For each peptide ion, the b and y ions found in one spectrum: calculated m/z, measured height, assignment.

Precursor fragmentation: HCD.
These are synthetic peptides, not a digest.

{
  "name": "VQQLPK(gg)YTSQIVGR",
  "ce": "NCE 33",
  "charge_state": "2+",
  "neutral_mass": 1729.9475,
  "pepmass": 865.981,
  "ions": [[1262.69,1.000,"y10"],[631.85,0.460,"y10++"],[356.19,0.350,"b3"],[228.13,0.280,"b2"],[923.49,0.180,"y8"],[1375.77,0.140,"y11"],[760.43,0.130,"y7"],[1503.83,0.080,"y12"],[659.38,0.070,"y6"],[232.14,0.060,"y2"],[1165.63,0.060,"y9"],[331.21,0.050,"y3"],[469.28,0.050,"b4"],[688.39,0.050,"y11++"],[444.29,0.030,"y4"],[175.12,0.020,"y1"],[572.35,0.020,"y5"],[583.32,0.020,"y9++"]]
}

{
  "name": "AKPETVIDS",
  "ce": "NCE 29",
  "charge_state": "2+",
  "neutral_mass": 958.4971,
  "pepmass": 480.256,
  "ions": [[221.08,1.000,"y2"],[626.35,0.700,"b6"],[106.05,0.570,"y1"],[200.14,0.340,"b2"],[854.46,0.320,"b8"],[739.43,0.300,"b7"],[527.28,0.120,"b5"],[760.37,0.120,"y7"],[334.16,0.080,"y3"],[426.23,0.070,"b4"]]
}

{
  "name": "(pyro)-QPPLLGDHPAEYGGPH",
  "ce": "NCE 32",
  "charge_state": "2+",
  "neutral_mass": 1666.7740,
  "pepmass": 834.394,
  "ions": [[827.37,1.000,"y8"],[306.14,0.630,"b3"],[1136.48,0.530,"y11"],[419.23,0.470,"b4"],[209.09,0.380,"b2"],[253.13,0.360,"y2"],[530.24,0.320,"y5"],[841.42,0.300,"b8"],[367.17,0.270,"y4"],[964.43,0.270,"y9"],[730.35,0.240,"y14++"],[625.28,0.230,"y12++"],[156.08,0.220,"y1"],[1415.66,0.220,"b14"],[310.15,0.170,"y3"],[532.31,0.170,"b5"],[1249.56,0.150,"y12"],[1138.55,0.140,"b11"],[482.72,0.110,"y9++"],[568.74,0.110,"y11++"],[659.28,0.110,"y6"],[1459.70,0.090,"y14"],[1301.62,0.070,"b12"],[1079.45,0.060,"y10"],[1358.64,0.060,"b13"],[589.33,0.040,"b6"],[1009.51,0.040,"b10"],[681.83,0.030,"y13++"],[1362.64,0.030,"y13"],[414.19,0.020,"y8++"],[540.23,0.020,"y10++"],[704.36,0.020,"b7"],[778.88,0.020,"y15++"],[938.47,0.020,"b9"],[1512.71,0.020,"b15"]]
}

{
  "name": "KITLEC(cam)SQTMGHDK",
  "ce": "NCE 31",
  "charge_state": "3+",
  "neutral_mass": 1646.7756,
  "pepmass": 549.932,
  "ions": [[688.31,1.000,"y6"],[587.26,0.557,"y5"],[456.22,0.515,"y4"],[585.36,0.402,"b5"],[703.81,0.247,"y12++"],[147.11,0.206,"y1"],[903.40,0.206,"y8"],[399.20,0.196,"y3"],[456.32,0.196,"b4"],[262.14,0.165,"y2"],[745.39,0.165,"b6"],[816.37,0.144,"y7"],[242.19,0.134,"b2"],[596.74,0.124,"y10++"],[760.35,0.124,"y13++"],[832.42,0.124,"b7"],[1063.43,0.113,"y9"],[1192.47,0.103,"y10"],[343.23,0.093,"b3"],[452.20,0.093,"y8++"],[653.28,0.093,"y11++"],[344.66,0.082,"y6++"],[751.34,0.082,"b13++"],[293.18,0.072,"b5++"],[960.48,0.072,"b8"],[294.13,0.062,"y5++"],[531.27,0.062,"b9++"],[373.20,0.041,"b6++"],[1061.53,0.041,"b9"],[228.61,0.031,"y4++"],[625.30,0.031,"b11++"],[408.69,0.021,"y7++"],[480.74,0.021,"b8++"]]
}